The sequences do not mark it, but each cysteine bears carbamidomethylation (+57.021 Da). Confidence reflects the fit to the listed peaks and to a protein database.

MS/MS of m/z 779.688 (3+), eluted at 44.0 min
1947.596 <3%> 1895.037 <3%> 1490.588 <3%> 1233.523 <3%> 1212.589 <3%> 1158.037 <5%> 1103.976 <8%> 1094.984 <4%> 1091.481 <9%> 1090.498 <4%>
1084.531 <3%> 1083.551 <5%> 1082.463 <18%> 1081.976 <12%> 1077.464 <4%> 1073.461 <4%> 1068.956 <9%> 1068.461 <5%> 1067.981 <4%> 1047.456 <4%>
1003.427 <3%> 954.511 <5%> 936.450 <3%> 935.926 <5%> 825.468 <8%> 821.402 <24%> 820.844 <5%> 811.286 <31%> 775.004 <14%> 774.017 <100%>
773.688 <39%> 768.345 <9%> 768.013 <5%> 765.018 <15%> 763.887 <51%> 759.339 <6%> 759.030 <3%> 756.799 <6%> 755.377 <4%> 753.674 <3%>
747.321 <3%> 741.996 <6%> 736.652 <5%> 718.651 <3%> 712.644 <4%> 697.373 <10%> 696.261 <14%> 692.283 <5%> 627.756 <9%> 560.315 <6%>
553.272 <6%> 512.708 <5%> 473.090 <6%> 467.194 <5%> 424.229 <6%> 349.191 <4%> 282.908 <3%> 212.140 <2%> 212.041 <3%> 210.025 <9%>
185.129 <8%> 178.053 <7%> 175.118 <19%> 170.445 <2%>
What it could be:
- IAMENDDGRTEEEKHSAVQR, carrying a sodium ion in place of a proton (+21.982 Da) at an undetermined site | high, 90%
From protein: Ataxin-2-like protein (Atxn2l, Q7TQH0) | Location: 311-330
Marked peaks:
- 774.017: precursor-NH3+++
- 763.887: y13++
- 773.688: precursor-H2O+++
- 811.286: b7
- 821.402: y14++
- 175.118: y1
- 696.261: b6
- 1081.976: b19++
- 697.373: y6
- 627.756: b11++
- 1068.956: y18-NH3++ isotope
- 1103.976: y19-NH3++
- 825.468: y7
- 185.129: b2
- 756.799: b13++
- 424.229: internal KHSA
- 741.996: y19+++
- 560.315: y5
- 935.926: y16++
- 692.283: b12++
- 1083.551: y9
- 954.511: y8
- 467.194: b4
- 1068.461: y18-NH3++
- 820.844: b14++
- 512.708: b9++
- 755.377: y13-NH3++
- 1073.461: b19-NH3++
- 349.191: y6++
- 1212.589: y10

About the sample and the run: Sample from Mus musculus. Recorded for this sample: material: embryonic stem cells; genotype: Usp7 knockout; treatment: anti-USP7 immunoprecipitation; extract: USP7 immunoprecipitate. Enzymatic digestion was performed using trypsin. Instrument of acquisition: Q Exactive Plus.